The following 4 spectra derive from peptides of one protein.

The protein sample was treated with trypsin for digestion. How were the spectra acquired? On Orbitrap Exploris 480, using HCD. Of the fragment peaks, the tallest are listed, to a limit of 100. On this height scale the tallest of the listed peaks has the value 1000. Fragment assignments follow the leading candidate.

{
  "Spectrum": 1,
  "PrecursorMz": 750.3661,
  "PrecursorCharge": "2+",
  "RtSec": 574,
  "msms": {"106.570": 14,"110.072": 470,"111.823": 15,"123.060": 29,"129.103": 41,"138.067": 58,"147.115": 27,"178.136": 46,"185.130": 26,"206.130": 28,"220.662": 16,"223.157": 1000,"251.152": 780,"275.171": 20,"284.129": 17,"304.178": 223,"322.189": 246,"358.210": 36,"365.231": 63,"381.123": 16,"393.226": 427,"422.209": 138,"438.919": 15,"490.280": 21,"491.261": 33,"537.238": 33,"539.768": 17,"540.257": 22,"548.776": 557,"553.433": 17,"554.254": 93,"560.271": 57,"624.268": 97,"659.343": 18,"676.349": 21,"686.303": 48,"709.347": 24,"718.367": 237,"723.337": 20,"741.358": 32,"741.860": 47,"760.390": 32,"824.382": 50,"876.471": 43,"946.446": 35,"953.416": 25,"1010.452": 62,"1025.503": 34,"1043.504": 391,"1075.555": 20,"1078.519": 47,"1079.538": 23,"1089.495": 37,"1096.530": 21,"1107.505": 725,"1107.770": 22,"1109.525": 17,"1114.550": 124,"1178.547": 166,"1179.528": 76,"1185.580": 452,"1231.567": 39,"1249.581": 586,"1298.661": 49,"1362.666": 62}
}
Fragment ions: 110.072 [H immonium], 129.103 [y1-H2O], 147.115 [y1], 185.130 [int. IA], 223.157 [a2], 251.152 [b2], 275.171 [y3], 304.178 [b3-H2O], 322.189 [b3], 358.210 [y4-CH4SO], 365.231 [a4], 393.226 [b4], 422.209 [y4], 490.280 [b5], 537.238 [y5], 539.768 [b11^2], 554.254 [y11^2], 560.271 [y6-CH4SO], 624.268 [y6], 659.343 [y7-CH4SO], 676.349 [b7], 718.367 [p-CH4SO^2], 723.337 [y7], 741.358 [p-H2O^2], 741.860 [p-NH3^2], 760.390 [y8-CH4SO], 824.382 [y8], 876.471 [b9], 953.416 [y9], 1010.452 [y10], 1043.504 [y11-CH4SO], 1078.519 [b11], 1089.495 [y11-H2O], 1107.505 [y11], 1114.550 [y12-CH4SO], 1178.547 [y12], 1185.580 [y13-CH4SO], 1231.567 [y13-H2O], 1249.581 [y13], 1298.661 [y14-CH4SO], 1362.666 [y14]
First choice: HIAAPGETVSDM[Oxidation]GAK
Estimated probability: 99%

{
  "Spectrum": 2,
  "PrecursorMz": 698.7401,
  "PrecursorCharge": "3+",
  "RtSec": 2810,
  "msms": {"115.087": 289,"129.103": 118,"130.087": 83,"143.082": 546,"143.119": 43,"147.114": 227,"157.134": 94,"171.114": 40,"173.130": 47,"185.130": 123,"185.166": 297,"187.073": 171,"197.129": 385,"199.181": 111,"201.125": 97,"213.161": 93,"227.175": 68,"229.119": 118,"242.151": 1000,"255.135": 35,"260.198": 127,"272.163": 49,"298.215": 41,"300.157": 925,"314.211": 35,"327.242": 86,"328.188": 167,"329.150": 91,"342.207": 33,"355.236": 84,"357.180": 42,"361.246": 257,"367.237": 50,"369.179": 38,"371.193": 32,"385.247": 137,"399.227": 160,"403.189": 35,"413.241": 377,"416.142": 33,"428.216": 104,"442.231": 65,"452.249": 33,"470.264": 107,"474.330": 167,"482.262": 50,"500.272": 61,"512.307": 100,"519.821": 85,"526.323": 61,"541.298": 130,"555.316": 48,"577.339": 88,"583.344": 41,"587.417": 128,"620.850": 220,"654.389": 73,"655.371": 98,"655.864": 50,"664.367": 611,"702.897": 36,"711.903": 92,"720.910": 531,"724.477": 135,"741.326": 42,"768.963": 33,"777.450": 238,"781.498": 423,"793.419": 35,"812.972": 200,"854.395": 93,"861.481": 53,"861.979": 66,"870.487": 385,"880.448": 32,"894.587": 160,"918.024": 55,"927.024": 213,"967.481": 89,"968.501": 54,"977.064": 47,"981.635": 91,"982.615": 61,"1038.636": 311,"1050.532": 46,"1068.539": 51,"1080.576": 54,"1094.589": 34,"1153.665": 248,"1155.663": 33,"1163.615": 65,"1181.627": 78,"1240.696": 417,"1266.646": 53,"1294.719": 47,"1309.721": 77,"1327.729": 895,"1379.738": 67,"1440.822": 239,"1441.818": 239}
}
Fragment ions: 115.087 [a2], 129.103 [y1-H2O], 130.087 [y1-NH3], 143.082 [b2], 143.119 [int. AV-CO], 147.114 [y1], 157.134 [int. AL-CO], 171.114 [int. AV], 173.130 [int. LS-CO], 185.130 [int. AL], 185.166 [int. VI-CO], 187.073 [int. DA], 199.181 [int. LL-CO], 201.125 [int. LS], 213.161 [int. VI], 227.175 [int. LL], 229.119 [int. ID], 242.151 [b3], 260.198 [y2], 298.215 [int. ALL], 300.157 [int. IDA], 314.211 [int. LLS], 327.242 [a4], 328.188 [int. VID], 355.236 [b4], 361.246 [y3], 385.247 [int. ALLS], 399.227 [int. AVID], 413.241 [int. IDAL], 452.249 [b5-H2O], 470.264 [b5], 474.330 [y4], 519.821 [y10^2], 541.298 [b6], 577.339 [y11^2], 587.417 [y5], 620.850 [y12^2], 654.389 [b7], 664.367 [y13^2], 711.903 [y14-H2O^2], 720.910 [y14^2], 724.477 [y6], 777.450 [y15^2], 781.498 [y7], 812.972 [y16^2], 861.481 [y17-H2O^2], 861.979 [y17-NH3^2], 870.487 [y17^2], 894.587 [y8], 918.024 [y18-H2O^2], 927.024 [y18^2], 1038.636 [y10], 1153.665 [y11], 1240.696 [y12], 1309.721 [y13-H2O], 1327.729 [y13], 1440.822 [y14], 1441.818 [y14+i]
First choice: AAVIDALLSSDGSLGHLLTIK
Estimated probability: 99%

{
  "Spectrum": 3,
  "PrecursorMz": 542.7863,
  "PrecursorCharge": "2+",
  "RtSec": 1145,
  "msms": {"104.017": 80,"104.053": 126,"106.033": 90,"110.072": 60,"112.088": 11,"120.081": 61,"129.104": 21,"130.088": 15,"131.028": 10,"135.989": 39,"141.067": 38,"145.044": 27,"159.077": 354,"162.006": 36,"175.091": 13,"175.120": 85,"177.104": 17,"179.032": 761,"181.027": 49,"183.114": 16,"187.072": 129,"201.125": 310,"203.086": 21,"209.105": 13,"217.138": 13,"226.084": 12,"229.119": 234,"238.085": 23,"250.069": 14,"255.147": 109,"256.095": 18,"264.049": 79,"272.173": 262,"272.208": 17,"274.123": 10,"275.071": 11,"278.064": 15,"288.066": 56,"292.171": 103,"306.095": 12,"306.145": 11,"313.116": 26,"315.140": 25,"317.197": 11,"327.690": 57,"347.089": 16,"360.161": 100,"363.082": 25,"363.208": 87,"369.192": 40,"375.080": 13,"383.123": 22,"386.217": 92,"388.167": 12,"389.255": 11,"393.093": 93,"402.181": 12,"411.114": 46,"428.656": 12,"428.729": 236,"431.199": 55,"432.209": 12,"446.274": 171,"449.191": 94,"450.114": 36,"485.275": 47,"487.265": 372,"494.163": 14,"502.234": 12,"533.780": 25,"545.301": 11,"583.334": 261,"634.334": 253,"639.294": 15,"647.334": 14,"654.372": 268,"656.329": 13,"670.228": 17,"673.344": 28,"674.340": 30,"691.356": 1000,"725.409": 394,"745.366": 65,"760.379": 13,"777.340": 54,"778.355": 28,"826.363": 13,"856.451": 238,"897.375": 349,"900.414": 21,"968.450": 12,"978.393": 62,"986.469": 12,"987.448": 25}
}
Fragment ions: 104.053 [M immonium], 110.072 [H immonium], 112.088 [R-NH3 immonium], 175.120 [y1], 201.125 [a2], 229.119 [b2], 274.123 [int. MAA], 292.171 [y5^2], 327.690 [y6^2], 360.161 [b3], 363.208 [y7^2], 389.255 [y3], 428.729 [y8^2], 431.199 [b4], 446.274 [y4], 485.275 [y9^2], 502.234 [b5], 533.780 [p-H2O^2], 583.334 [y5], 639.294 [b6], 654.372 [y6], 725.409 [y7], 856.451 [y8]
First choice: DLMAAHGLTR
Estimated probability: 99%

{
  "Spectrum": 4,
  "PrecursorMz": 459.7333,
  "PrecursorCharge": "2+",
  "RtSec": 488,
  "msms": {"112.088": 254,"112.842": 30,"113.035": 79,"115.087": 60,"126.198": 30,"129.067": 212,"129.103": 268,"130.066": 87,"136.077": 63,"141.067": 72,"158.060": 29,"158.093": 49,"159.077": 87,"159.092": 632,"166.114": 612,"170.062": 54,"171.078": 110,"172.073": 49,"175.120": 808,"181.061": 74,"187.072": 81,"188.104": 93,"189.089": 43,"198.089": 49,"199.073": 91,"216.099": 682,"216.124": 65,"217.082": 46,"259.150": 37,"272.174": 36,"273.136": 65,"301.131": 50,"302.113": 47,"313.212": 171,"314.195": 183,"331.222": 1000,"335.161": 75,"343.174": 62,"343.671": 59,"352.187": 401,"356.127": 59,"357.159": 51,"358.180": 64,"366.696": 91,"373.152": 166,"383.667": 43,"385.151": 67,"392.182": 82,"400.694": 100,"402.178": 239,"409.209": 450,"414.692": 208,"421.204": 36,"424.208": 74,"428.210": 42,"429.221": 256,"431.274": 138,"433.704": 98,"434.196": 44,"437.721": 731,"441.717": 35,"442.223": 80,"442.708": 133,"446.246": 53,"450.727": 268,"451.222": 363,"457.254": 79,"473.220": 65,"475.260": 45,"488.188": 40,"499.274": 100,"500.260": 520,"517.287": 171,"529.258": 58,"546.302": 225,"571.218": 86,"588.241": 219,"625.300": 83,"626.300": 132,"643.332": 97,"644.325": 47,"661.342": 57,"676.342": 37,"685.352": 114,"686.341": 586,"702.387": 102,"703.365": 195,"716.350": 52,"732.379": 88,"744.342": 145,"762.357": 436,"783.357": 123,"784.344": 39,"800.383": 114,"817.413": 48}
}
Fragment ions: 112.088 [R-NH3 immonium], 158.093 [y1-NH3], 159.077 [int. AD-CO], 159.092 [W immonium], 175.120 [y1], 187.072 [int. AD], 188.104 [a2], 198.089 [b2-H2O], 199.073 [b2-NH3], 216.099 [b2], 259.150 [y4^2], 273.136 [int. NW-CO], 301.131 [int. NW], 313.212 [y2-H2O], 314.195 [y2-NH3], 331.222 [y2], 343.174 [int. ADR], 343.671 [y5-NH3^2], 352.187 [y5^2], 373.152 [int. WAD], 385.151 [b3-NH3], 400.694 [y6-NH3^2], 402.178 [b3], 409.209 [y6^2], 429.221 [y3-NH3], 446.246 [y3], 450.727 [p-H2O^2], 451.222 [p-NH3^2], 473.220 [b4], 499.274 [y4-H2O], 500.260 [y4-NH3], 517.287 [y4], 529.258 [int. WADR], 571.218 [b5-NH3], 588.241 [b5], 685.352 [y5-H2O], 686.341 [y5-NH3], 703.365 [y5], 716.350 [a6], 744.342 [b6], 800.383 [y6-NH3], 817.413 [y6]
First choice: TNWADRR
Estimated probability: 99%

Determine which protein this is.
Beta-ketoacyl-[acyl-carrier-protein] synthase III (fabH, A0A4P6HM95, Solidesulfovibrio carbinolicus).

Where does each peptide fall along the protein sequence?
HIAAPGETVSDMGAK (45-59), TNWADRR (148-154), AAVIDALLSSDGSLGHLLTIK (178-198), DLMAAHGLTR (239-248).

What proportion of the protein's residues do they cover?
The peptides cover 53 of the 330 residues, i.e. 16%.